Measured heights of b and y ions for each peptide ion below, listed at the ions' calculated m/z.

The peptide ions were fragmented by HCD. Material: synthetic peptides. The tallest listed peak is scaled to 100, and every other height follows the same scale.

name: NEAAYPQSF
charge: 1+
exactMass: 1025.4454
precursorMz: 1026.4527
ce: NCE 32
mz: [166.0863, 244.0928, 253.1183, 315.1299, 381.1768, 386.1670, 478.2296, 549.2303, 641.2930]
RelativeIntensity: [4, 29, 2, 46, 8, 41, 100, 5, 15]
annotation: ["y1", "b2", "y2", "b3", "y3", "b4", "y4", "b5", "y5"]

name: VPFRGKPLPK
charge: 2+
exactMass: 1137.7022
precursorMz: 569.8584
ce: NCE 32
mz: [147.1128, 197.1284, 244.1656, 357.2496, 391.7372, 448.2793, 454.3024, 496.8056, 500.2980, 520.3242, 557.3195, 639.4188, 685.4144, 782.4672, 895.5512, 942.5883, 1039.6411]
RelativeIntensity: [17, 2, 100, 2, 6, 9, 5, 8, 4, 21, 1, 1, 14, 4, 84, 3, 5]
annotation: ["y1", "b2", "y2", "y3", "b7^2", "b8^2", "y4", "b9^2", "b4", "y9^2", "b5", "y6", "b6", "b7", "b8", "y8", "y9"]

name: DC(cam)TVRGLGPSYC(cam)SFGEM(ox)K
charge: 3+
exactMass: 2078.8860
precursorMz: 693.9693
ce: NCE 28
mz: [147.1128, 276.0649, 294.1482, 430.2082, 437.6753, 480.2122, 611.2494, 714.3127, 802.3876, 802.8634, 852.3976, 859.4091, 874.3433, 902.9214, 1037.4067, 1043.4939, 1124.4387, 1206.5571]
RelativeIntensity: [28, 39, 29, 14, 32, 47, 38, 97, 56, 23, 24, 100, 73, 90, 36, 46, 21, 23]
annotation: ["y1", "b2", "y2", "b8^2", "y7^2", "y4", "y10^2", "y6", "b7", "y14^2", "y15^2", "b8", "y7", "y16^2", "y8", "b10", "y9", "b11"]

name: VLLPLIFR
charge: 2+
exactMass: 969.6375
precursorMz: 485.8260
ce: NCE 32
mz: [175.1190, 213.1598, 274.6814, 322.1874, 323.2078, 326.2438, 379.7498, 423.2966, 435.2714, 536.3807, 548.3555, 645.4083, 758.4923, 871.5764]
RelativeIntensity: [5, 55, 1, 3, 35, 2, 3, 1, 10, 1, 12, 100, 28, 4]
annotation: ["y1", "b2", "y4^2", "y2", "y5^2", "b3", "y6^2", "b4", "y3", "b5", "y4", "y5", "y6", "y7"]

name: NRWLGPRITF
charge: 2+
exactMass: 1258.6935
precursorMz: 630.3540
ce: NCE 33
mz: [166.0863, 267.1339, 271.1513, 440.7487, 457.2306, 497.2907, 547.8145, 570.3147, 573.3326, 627.3362, 633.3719, 690.3933, 803.4774, 989.5567]
RelativeIntensity: [45, 46, 46, 83, 19, 14, 38, 43, 10, 38, 28, 90, 70, 100]
annotation: ["y1", "y2", "b2", "b7^2", "b3", "b8^2", "b9^2", "b4", "y9^2", "b5", "y5", "y6", "y7", "y8"]

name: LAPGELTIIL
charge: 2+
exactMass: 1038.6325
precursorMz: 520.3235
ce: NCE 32
mz: [132.1019, 185.1284, 245.1860, 468.2453, 682.3770, 795.4611]
RelativeIntensity: [73, 37, 100, 27, 39, 40]
annotation: ["y1", "b2", "y2", "b5", "b7", "b8"]

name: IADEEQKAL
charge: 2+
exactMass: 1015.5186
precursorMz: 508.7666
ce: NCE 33
mz: [132.1019, 185.1284, 203.1390, 300.1554, 331.2340, 407.7007, 416.7060, 429.1980, 452.2245, 459.2926, 558.2406, 588.3351, 686.2991, 717.3777, 814.3941, 832.4047, 885.4312, 903.4418]
RelativeIntensity: [23, 100, 15, 31, 71, 3, 1, 7, 1, 24, 5, 17, 5, 20, 9, 59, 14, 65]
annotation: ["y1", "b2", "y2", "b3", "y3", "b7^2", "y7^2", "b4", "y8^2", "y4", "b5", "y5", "b6", "y6", "b7", "y7", "b8", "y8"]

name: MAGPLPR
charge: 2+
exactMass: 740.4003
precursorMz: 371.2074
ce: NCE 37
mz: [175.1190, 203.0849, 241.6579, 260.1064, 270.1686, 272.1717, 385.2558, 482.3085, 539.3300, 610.3671]
RelativeIntensity: [30, 18, 15, 6, 2, 81, 32, 34, 100, 91]
annotation: ["y1", "b2", "y4^2", "b3", "y5^2", "y2", "y3", "y4", "y5", "y6"]

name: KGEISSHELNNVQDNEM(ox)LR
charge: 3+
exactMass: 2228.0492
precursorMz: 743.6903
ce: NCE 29
mz: [175.1190, 186.1237, 288.2030, 315.1663, 370.1903, 428.2504, 434.7116, 461.2084, 491.2536, 510.7426, 515.2824, 548.2751, 564.2810, 602.3144, 605.2966, 654.8307, 678.3239, 718.8600, 739.3734, 776.3735, 793.3509, 814.3783, 833.3950, 868.4159, 897.9163, 901.4103, 921.4095, 981.5000, 1020.4778, 1022.4736, 1050.9844, 1095.5430, 1134.5208, 1209.5858, 1248.5637, 1308.6543, 1361.6478]
RelativeIntensity: [15, 7, 6, 6, 22, 5, 57, 4, 27, 3, 3, 51, 7, 7, 100, 50, 23, 9, 16, 6, 45, 5, 2, 19, 2, 4, 81, 10, 15, 3, 8, 5, 7, 6, 5, 5, 2]
annotation: ["y1", "b2", "y2", "b3", "b7^2", "b4", "b8^2", "y7^2", "b9^2", "y8^2", "b5", "b10^2", "y4", "b6", "b11^2", "b12^2", "y5", "b13^2", "b7", "b14^2", "y6", "y13^2", "b15^2", "b8", "b16^2", "y15^2", "y7", "b9", "y8", "y17^2", "y18^2", "b10", "y9", "b11", "y10", "b12", "y11"]